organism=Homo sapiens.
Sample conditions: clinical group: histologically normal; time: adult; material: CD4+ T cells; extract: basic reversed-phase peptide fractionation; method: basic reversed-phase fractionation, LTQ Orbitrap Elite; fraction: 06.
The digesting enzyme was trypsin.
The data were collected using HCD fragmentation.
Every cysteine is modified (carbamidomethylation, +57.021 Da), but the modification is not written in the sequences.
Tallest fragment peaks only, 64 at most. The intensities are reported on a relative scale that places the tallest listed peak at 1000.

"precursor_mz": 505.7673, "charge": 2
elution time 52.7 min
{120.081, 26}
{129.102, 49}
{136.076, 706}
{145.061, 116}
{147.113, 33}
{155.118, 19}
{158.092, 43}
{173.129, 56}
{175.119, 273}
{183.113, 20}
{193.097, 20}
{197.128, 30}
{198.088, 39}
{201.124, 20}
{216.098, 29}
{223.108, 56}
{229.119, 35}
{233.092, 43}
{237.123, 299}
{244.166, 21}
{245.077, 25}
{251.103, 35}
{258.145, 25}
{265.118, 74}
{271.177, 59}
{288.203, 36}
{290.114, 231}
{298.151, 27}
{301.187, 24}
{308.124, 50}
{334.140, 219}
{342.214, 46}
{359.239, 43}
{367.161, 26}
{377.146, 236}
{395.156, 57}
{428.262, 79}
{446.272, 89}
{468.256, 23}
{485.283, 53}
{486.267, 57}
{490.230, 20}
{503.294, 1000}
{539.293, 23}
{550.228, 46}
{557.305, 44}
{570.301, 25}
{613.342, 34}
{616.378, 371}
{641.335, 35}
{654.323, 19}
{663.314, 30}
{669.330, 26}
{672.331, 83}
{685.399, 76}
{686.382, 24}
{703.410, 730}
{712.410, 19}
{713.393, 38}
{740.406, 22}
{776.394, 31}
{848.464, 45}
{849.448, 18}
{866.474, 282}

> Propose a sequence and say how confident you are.
[Carbamyl]-TYSLGSALR
Estimated probability: 99%
Close rivals: nothing close

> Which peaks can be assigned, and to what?
- y1, 175.119
- y2, 288.203
- y3, 359.239
- y4, 446.272
- y5, 503.294
- y6, 616.378
- y7, 703.410
- y8, 866.474
- b1, 145.061
- b2, 308.124
- b3, 395.156
- y1-NH3, 158.092
- y2-NH3, 271.177
- y3-NH3, 342.214
- y4-H2O, 428.262
- y5-H2O, 485.283
- y5-NH3, 486.267
- y7-H2O, 685.399
- y7-NH3, 686.382
- y8-H2O, 848.464
- y8-NH3, 849.448
- b2-H2O, 290.114
- b3-H2O, 377.146
- b4-H2O, 490.230
- a3, 367.161
- SL-CO internal, 173.129
- SL-H2O internal, 183.113
- GSA-H2O internal, 198.088
- SL internal, 201.124
- GSA internal, 216.098
- YS-CO internal, 223.108
- YS-H2O internal, 233.092
- YS internal, 251.103
- SLG internal, 258.145
- imm Y, 136.076

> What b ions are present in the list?
b1, b2 and b3.

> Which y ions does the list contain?
y1, y2, y3, y4, y5, y6, y7 and y8.